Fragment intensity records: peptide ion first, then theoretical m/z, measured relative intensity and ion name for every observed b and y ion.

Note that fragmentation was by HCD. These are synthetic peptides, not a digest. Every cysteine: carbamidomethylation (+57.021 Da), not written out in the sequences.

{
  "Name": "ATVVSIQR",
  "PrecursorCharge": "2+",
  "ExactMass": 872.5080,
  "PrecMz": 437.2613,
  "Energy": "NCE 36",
  "data": [[173.09, 17, "b2"], [175.12, 32, "y1"], [272.16, 1, "b3"], [303.18, 7, "y2"], [416.26, 11, "y3"], [503.29, 91, "y4"], [602.36, 100, "y5"], [701.43, 39, "y6"]]
}

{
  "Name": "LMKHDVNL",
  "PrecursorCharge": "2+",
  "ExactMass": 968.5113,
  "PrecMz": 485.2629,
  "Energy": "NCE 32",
  "data": [[132.10, 63, "y1"], [245.13, 21, "b2"], [246.14, 56, "y2"], [313.16, 34, "b5²⁺"], [362.69, 19, "b6²⁺"], [419.72, 33, "b7²⁺"], [428.72, 86, "y7²⁺"], [597.30, 39, "y5"], [625.31, 91, "b5"], [724.38, 89, "b6"], [725.39, 100, "y6"], [838.42, 41, "b7"], [856.43, 67, "y7"]]
}

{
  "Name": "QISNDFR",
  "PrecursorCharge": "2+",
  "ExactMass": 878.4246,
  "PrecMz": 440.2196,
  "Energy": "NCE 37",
  "data": [[175.12, 17, "y1"], [322.19, 100, "y2"], [437.21, 8, "y3"], [551.26, 7, "y4"], [638.29, 42, "y5"], [751.37, 4, "y6"]]
}

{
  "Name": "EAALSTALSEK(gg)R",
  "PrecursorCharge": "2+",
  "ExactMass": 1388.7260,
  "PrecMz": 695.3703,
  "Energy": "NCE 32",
  "data": [[175.12, 6, "y1"], [201.09, 22, "b2"], [272.12, 47, "b3"], [385.21, 6, "b4"], [409.23, 1, "y6²⁺"], [417.26, 14, "y2"], [459.75, 1, "y7²⁺"], [472.24, 3, "b5"], [503.27, 3, "y8²⁺"], [546.30, 8, "y3"], [559.81, 2, "y9²⁺"], [573.29, 1, "b6"], [595.33, 1, "y10²⁺"], [608.31, 5, "b11²⁺"], [633.33, 43, "y4"], [644.33, 2, "b7"], [746.42, 43, "y5"], [817.45, 40, "y6"], [918.50, 50, "y7"], [1005.53, 100, "y8"], [1118.62, 19, "y9"], [1189.65, 7, "y10"]]
}

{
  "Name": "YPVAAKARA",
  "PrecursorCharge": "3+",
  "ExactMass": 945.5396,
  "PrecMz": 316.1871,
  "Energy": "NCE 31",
  "data": [[246.16, 8, "y2"], [258.67, 15, "y5²⁺"], [294.18, 16, "y6²⁺"], [317.19, 13, "y3"], [343.72, 12, "y7²⁺"], [392.25, 7, "y8²⁺"], [445.29, 13, "y4"], [516.33, 54, "y5"], [587.36, 100, "y6"], [686.43, 35, "y7"]]
}